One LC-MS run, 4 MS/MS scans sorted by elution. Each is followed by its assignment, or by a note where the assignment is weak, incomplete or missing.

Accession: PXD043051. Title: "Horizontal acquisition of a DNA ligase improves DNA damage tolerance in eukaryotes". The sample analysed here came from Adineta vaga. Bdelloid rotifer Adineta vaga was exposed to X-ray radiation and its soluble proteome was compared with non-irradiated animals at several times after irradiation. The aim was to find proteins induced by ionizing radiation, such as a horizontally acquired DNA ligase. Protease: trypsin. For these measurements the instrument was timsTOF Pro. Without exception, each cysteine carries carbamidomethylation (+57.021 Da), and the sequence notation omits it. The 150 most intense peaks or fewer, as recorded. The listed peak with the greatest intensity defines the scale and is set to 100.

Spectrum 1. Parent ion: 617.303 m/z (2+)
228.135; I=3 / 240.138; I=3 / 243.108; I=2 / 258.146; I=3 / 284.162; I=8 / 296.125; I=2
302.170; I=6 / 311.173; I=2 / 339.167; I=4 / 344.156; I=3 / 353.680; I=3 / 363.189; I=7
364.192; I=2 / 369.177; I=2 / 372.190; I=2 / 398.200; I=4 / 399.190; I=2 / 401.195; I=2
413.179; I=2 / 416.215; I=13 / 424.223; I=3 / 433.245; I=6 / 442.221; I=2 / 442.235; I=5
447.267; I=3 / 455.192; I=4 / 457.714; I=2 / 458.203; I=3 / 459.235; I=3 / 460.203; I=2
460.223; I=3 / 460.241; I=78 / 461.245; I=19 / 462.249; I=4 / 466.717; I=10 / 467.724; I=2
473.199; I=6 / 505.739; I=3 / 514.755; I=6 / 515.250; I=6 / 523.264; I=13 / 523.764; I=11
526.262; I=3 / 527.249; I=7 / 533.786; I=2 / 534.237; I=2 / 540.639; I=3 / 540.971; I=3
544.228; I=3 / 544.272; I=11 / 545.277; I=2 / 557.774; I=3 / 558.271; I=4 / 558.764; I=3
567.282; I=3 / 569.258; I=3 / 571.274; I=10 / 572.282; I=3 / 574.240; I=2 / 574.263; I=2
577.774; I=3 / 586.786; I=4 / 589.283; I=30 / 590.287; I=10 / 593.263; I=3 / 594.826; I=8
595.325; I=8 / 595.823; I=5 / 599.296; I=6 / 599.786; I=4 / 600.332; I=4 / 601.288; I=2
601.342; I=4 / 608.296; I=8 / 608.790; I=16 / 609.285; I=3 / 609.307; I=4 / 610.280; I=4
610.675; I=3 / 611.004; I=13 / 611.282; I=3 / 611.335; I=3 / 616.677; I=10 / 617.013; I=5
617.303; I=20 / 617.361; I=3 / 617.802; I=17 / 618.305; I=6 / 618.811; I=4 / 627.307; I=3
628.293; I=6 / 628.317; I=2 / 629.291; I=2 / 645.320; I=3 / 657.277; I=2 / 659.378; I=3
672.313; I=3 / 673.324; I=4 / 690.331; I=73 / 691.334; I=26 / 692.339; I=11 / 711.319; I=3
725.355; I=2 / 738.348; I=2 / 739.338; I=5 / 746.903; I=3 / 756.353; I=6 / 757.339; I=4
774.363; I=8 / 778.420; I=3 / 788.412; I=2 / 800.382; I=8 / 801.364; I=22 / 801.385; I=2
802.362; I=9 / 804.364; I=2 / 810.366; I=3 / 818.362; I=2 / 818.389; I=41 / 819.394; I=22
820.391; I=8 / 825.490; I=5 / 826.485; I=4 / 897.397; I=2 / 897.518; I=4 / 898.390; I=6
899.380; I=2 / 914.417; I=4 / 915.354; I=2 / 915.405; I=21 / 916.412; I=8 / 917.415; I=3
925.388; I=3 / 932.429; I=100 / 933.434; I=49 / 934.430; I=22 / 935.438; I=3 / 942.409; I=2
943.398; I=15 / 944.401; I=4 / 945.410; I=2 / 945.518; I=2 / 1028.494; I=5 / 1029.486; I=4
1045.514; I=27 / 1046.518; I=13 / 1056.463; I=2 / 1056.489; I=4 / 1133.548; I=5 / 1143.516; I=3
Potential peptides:
1) QVSTQTEPESK | 0.65
2) QVSTQTPEESK | 0.10
Two adjacent residues could be the other way round.
Precursor neutral mass: 1232.591 Da
Matched peaks (first sequence): 363.189: y3 +ESK | 460.241: y4 +P | 589.283: y5 +E | 690.331: y6 +T | 818.389: y7 +Q | 460.223: y8++ +T | 228.135: b2 +QV | 416.215: b4 +ST | 544.272: b5 +Q | 645.320: b6 +T | 774.363: b7 +E | 442.235: y4-H2O | 571.274: y5-H2O | 800.382: y7-H2O | 801.364: y7-NH3 | 398.200: b4-H2O | 399.190: b4-NH3 | 526.262: b5-H2O | 527.249: b5-NH3 | 627.307: b6-H2O | 628.293: b6-NH3 | 756.353: b7-H2O | 757.339: b7-NH3 | 608.296: prec-H2O++ | 608.790: prec-NH3++ | 617.303: prec++ | 460.203: internal-TQTE | 364.192: y3 M+1 | 461.245: y4 M+1 | 462.249: y4 M+2 | 545.277: b5 M+1 | 572.282: y5-H2O M+1 | 590.287: y5 M+1 | 617.802: prec++ M+1 | 618.305: prec++ M+2 | 618.811: prec++ M+3 | 629.291: b6-NH3 M+1 | 691.334: y6 M+1 | 692.339: y6 M+2 | 801.385: y7-H2O M+1 | 802.362: y7-NH3 M+1 | 819.394: y7 M+1 | 820.391: y7 M+2

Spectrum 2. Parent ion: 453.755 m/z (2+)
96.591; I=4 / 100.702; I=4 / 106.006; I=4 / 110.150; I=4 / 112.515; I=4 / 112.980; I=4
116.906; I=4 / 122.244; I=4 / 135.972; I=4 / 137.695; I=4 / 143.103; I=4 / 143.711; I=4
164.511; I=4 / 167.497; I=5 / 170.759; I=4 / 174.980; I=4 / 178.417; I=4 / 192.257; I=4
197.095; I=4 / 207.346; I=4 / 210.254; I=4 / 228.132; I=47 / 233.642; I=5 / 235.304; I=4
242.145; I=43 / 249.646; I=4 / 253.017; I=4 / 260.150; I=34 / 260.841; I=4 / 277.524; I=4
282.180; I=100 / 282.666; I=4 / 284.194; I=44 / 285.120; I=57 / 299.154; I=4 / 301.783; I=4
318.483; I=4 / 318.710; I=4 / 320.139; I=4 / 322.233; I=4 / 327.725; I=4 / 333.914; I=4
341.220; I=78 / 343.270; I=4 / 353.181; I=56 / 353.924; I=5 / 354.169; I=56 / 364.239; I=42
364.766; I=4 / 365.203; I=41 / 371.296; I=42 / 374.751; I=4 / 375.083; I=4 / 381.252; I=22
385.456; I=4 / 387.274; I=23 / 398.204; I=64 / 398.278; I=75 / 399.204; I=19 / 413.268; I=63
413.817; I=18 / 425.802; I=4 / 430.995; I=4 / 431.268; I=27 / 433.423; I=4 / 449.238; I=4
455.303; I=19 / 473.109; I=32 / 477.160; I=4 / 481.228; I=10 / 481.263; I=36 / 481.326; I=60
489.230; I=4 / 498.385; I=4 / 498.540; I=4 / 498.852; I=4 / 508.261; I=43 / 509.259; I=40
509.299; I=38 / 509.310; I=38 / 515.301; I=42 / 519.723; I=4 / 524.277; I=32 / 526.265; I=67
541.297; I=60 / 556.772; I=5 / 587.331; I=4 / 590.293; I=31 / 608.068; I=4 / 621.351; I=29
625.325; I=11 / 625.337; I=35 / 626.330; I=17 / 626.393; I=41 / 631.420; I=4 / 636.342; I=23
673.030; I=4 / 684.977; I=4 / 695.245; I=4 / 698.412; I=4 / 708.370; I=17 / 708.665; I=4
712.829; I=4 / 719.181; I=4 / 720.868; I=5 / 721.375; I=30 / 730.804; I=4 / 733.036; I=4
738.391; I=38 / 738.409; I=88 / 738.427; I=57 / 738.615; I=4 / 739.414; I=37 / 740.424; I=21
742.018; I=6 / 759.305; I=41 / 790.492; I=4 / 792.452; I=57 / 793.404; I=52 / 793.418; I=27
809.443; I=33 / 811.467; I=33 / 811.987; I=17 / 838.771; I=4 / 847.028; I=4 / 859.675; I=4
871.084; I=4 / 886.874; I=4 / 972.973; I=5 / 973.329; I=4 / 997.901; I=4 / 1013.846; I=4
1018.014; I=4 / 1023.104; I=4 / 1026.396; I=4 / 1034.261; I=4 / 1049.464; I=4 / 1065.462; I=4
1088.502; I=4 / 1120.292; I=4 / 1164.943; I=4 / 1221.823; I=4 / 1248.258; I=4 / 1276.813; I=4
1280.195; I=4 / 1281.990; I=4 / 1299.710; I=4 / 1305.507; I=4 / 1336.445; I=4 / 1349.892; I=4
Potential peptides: no confident match
Precursor neutral mass: 905.495 Da

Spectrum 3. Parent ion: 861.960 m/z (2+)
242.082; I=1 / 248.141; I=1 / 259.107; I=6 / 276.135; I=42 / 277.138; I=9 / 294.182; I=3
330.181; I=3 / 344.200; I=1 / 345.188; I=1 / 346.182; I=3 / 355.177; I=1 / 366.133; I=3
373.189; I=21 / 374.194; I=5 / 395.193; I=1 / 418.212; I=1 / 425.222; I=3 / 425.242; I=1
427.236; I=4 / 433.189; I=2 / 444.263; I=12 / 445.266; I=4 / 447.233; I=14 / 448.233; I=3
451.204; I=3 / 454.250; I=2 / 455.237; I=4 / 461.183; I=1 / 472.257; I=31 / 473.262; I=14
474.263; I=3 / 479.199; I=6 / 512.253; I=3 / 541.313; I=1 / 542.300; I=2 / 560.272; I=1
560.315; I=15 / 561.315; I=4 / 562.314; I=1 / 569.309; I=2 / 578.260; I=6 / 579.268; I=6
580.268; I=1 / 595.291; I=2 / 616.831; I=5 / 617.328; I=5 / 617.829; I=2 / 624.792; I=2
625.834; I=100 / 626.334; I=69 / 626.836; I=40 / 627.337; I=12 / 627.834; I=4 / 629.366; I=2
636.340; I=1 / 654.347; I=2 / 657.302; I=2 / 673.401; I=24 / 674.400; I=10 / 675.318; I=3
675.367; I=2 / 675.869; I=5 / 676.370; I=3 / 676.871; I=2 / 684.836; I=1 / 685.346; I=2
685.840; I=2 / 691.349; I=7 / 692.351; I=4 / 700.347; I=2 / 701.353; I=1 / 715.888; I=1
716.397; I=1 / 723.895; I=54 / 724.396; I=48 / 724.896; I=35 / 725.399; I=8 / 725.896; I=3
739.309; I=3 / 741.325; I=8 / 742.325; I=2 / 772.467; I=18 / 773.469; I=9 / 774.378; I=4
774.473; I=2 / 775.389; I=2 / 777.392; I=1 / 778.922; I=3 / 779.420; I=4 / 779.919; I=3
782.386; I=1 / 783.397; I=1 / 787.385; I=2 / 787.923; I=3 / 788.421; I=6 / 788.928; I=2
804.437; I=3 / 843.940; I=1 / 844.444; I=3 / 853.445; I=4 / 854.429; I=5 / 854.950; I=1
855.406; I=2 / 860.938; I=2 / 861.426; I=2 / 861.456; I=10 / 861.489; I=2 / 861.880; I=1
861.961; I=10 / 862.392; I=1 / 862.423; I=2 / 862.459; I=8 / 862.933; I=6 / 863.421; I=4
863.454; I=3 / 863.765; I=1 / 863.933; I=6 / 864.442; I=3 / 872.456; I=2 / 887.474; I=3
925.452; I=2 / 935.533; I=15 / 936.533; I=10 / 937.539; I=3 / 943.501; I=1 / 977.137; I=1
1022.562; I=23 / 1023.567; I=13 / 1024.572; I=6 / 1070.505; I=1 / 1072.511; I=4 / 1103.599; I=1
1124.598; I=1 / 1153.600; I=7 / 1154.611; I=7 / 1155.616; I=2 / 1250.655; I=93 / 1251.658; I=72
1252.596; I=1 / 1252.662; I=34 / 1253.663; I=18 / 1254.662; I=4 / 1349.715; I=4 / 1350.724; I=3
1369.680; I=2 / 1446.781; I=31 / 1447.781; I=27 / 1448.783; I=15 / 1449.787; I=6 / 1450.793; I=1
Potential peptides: not identified
Precursor neutral mass: 1721.905 Da

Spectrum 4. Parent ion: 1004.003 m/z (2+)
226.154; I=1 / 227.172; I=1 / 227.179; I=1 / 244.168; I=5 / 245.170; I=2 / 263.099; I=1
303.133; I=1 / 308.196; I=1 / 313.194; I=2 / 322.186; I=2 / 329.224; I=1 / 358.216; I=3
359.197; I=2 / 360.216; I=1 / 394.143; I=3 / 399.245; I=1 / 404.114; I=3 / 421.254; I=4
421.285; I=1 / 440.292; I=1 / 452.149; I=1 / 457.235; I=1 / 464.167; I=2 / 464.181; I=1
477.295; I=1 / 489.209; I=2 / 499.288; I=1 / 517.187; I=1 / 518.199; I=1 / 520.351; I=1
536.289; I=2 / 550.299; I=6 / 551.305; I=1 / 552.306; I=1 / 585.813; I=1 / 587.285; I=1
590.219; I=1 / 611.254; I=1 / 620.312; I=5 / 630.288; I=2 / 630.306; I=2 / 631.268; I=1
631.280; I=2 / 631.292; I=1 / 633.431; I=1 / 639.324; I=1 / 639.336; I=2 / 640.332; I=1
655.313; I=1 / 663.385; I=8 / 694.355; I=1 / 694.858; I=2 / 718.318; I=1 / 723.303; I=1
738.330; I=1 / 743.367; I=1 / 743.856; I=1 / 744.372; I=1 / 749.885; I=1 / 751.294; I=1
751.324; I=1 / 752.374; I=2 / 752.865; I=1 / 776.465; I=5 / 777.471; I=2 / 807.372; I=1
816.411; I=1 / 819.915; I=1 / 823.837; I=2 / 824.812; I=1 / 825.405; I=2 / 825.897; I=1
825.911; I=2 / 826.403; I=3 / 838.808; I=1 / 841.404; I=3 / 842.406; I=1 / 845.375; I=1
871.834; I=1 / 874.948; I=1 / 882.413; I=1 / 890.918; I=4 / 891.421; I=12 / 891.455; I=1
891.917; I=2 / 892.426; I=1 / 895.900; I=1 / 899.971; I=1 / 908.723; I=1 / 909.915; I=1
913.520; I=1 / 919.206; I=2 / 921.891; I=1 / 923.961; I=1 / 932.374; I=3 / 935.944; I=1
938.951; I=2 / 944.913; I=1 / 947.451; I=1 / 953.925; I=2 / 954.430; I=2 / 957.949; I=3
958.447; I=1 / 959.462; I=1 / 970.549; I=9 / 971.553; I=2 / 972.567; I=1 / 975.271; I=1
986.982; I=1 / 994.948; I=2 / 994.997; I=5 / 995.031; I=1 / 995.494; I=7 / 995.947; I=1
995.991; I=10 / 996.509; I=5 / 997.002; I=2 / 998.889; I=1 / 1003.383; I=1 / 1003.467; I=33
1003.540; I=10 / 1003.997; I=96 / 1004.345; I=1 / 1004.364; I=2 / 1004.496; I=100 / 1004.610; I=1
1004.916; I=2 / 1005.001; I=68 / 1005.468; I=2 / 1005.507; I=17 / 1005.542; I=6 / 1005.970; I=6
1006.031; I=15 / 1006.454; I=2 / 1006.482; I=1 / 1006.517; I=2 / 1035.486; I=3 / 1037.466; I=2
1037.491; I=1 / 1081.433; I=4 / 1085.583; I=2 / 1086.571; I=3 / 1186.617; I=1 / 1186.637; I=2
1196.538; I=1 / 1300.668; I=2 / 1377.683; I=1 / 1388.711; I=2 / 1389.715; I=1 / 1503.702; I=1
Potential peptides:
1) QSSHPNSSYSRILEVFR | 0.60
Precursor neutral mass: 2005.991 Da
Matched peaks: 322.186: y2 +FR | 421.254: y3 +V | 550.299: y4 +E | 663.385: y5 +L | 776.465: y6 +I | 303.133: b3 +QSS | 738.330: b7 | 994.997: prec-H2O++ | 551.305: y4 M+1 | 777.471: y6 M+1 | 995.494: prec-H2O++ M+1 | 995.991: prec-H2O++ M+2